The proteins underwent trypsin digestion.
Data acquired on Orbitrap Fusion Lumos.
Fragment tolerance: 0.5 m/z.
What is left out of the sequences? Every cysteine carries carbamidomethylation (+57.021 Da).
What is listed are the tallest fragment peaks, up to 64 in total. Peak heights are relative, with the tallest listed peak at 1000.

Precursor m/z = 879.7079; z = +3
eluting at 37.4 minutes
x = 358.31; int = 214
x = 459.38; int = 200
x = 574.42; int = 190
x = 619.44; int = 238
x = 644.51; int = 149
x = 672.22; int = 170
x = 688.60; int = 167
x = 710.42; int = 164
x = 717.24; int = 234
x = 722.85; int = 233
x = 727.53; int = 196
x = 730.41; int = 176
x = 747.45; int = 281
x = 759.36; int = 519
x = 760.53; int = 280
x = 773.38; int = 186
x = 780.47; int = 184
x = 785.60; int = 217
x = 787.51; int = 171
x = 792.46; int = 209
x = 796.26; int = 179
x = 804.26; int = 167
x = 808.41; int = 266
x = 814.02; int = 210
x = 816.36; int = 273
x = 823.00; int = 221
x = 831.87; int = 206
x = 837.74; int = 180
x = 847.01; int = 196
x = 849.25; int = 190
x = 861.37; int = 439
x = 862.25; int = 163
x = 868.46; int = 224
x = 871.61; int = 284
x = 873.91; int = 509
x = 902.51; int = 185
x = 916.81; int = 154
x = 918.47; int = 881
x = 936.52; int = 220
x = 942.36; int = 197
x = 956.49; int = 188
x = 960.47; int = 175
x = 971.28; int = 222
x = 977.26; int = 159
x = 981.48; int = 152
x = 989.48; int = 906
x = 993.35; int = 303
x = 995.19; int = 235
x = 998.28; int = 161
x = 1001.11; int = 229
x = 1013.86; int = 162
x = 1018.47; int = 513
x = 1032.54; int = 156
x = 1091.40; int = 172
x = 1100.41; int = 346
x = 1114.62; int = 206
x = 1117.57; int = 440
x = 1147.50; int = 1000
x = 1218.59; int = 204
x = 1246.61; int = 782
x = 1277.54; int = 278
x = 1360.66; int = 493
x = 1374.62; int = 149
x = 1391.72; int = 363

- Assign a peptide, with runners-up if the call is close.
  VRDCIDGSDEVNCQAGNQCTGPGK - 99%

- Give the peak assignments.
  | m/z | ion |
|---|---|
| 358.31 | y4 |
| 459.38 | y5 |
| 574.42 | b10^2 |
| 619.44 | y6 |
| 644.51 | b5 |
| 730.41 | y7-17 |
| 747.45 | y7 |
| 759.36 | b6 |
| 760.53 | b6 isotope |
| 847.01 | y23^3 |
| 861.37 | y8 |
| 862.25 | y8 isotope |
| 873.91 | p-18^3 |
| 918.47 | y9 |
| 989.48 | y10 |
| 1001.11 | b18-18^2 |
| 1018.47 | b9 |
| 1117.57 | y11 |
| 1147.50 | b10 |
| 1218.59 | a11 |
| 1246.61 | b11 |
| 1277.54 | y12 |
| 1360.66 | b12 |
| 1374.62 | y13-17 |
| 1391.72 | y13 |

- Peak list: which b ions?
  b5, b6, b9, b10, b11 and b12.